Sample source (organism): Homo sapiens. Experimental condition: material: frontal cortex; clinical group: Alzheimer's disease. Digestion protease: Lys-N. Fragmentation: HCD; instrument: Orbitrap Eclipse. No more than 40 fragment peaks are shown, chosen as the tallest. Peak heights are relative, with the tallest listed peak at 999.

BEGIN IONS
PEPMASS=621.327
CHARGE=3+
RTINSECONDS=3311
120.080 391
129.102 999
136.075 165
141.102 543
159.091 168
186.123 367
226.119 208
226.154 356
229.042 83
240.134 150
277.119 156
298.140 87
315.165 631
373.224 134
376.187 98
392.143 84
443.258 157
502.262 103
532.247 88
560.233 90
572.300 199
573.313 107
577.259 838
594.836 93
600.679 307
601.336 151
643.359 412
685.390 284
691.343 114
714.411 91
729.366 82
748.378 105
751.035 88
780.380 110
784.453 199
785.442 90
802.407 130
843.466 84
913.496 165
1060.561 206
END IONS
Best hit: [Carbamidomethyl]-KFEDPKFEVIEKPQA [low]; alternatively K[Carbamidomethyl]FEDPKFEVIEKPQA [very low]; alternatively KFED[Carbamidomethyl]PKFEVIEKPQA [very low]; alternatively KFE[Carbamidomethyl]DPKFEVIEKPQA [very low]
Same sequence; the site is what is uncertain.
Protein: ATP synthase peripheral stalk subunit F6, mitochondrial (ATP5PF, P18859)
Species: Homo sapiens
Neutral mass: 1860.959 Da
Annotated peaks (first sequence): 120.08 is immonium F, 186.12 is b1, 226.12 is internal PQ, 226.15 is internal PK, 277.12 is internal FE, 298.14 is y3-17, 315.17 is y3, 373.22 is internal PKF, 376.19 is internal FEV, 392.14 is internal FED, 443.26 is y4, 502.26 is internal PKFE, 560.23 is b4-17, 572.30 is y5, 577.26 is b4, 594.84 is y10^2, 601.34 is internal PKFEV, 643.36 is y11^2, 685.39 is y6, 714.41 is internal PKFEVI, 784.45 is y7, 802.41 is b6, 913.50 is y8, 1060.56 is y9